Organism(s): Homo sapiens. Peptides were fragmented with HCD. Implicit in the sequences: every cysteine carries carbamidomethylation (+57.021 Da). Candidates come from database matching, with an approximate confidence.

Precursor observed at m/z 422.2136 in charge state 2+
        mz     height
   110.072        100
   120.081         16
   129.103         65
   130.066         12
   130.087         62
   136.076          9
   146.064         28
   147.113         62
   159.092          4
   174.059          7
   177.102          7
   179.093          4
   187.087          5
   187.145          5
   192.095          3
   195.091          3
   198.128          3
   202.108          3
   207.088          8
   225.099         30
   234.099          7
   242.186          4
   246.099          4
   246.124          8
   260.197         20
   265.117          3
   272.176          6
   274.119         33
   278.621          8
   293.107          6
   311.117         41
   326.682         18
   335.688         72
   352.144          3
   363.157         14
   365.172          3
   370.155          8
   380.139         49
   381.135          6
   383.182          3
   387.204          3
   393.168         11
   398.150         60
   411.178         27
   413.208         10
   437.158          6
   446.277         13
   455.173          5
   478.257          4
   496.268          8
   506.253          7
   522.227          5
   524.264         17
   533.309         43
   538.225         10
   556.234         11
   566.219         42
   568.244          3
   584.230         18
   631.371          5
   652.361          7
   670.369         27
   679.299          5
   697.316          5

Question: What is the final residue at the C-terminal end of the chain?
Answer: K (lysine).

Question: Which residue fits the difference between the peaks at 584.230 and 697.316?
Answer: The distance between the peaks is 113.086, which fits the residue mass of leucine or isoleucine (L/I), 113.084.

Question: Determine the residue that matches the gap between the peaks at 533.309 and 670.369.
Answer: The residue matching the gap of 137.060 is histidine (H), residue mass 137.059.

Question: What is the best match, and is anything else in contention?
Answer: [Acetyl]-MHSWIK, probability 99%

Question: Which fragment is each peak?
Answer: 147.11 y1, 260.20 y2, 446.28 y3, 533.31 y4, 670.37 y5, 335.69 y5²⁺, 174.06 b1, 311.12 b2, 398.15 b3, 584.23 b4, 697.32 b5, 129.10 y1-H2O, 130.09 y1-NH3, 242.19 y2-H2O, 652.36 y5-H2O, 326.68 y5-H2O²⁺, 293.11 b2-H2O, 380.14 b3-H2O, 566.22 b4-H2O, 679.30 b5-H2O, 146.06 a1, 370.16 a3, 556.23 a4, 413.21 prec-H2O²⁺, 207.09 int. HS-H2O, 225.10 int. HS, 246.12 int. SW-CO, 274.12 int. SW, 387.20 int. SWI, 393.17 int. HSW-H2O, 411.18 int. HSW, 524.26 int. HSWI, 110.07 imm(H), 159.09 imm(W)